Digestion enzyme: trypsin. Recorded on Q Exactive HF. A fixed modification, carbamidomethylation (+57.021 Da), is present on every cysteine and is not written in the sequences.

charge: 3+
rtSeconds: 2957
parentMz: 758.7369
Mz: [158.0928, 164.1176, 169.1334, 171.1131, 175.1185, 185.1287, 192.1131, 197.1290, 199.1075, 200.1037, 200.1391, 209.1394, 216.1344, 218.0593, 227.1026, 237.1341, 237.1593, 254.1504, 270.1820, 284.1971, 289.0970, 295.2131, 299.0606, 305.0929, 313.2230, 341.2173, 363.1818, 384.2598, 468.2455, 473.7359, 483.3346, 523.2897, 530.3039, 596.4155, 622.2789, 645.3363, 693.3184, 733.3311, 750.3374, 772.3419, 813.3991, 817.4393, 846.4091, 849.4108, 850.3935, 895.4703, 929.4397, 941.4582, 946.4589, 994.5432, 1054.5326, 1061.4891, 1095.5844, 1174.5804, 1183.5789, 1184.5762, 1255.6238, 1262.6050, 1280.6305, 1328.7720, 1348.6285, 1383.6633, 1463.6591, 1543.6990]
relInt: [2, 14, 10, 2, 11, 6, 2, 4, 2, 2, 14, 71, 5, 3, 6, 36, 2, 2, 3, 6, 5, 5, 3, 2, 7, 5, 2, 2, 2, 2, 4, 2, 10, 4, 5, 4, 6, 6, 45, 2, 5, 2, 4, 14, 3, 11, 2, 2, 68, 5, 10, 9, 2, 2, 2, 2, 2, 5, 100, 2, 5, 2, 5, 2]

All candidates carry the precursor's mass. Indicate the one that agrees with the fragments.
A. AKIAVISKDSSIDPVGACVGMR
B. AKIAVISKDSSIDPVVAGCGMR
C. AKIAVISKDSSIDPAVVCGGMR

Which one? A, AKIAVISKDSSIDPVGACVGMR. The counts of b and y ions that match are 17 for A, 15 for B and 14 for C.

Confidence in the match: 99%
Fragment annotation: 158.0928 is y1-NH3; 175.1185 is y1; 200.1391 is b2; 254.1504 is int(PVG); 284.1971 is int(IAV); 289.0970 is int(GAC); 295.2131 is b3-H2O; 313.2230 is b3; 363.1818 is y3; 384.2598 is b4; 473.7359 is y9^2+; 483.3346 is b5; 596.4155 is b6; 622.2789 is y5; 693.3184 is y6; 750.3374 is y7; 849.4108 is y8; 929.4397 is y9-NH3; 946.4589 is y9; 1061.4891 is y10; 1174.5804 is y11; 1348.6285 is y13; 1463.6591 is y14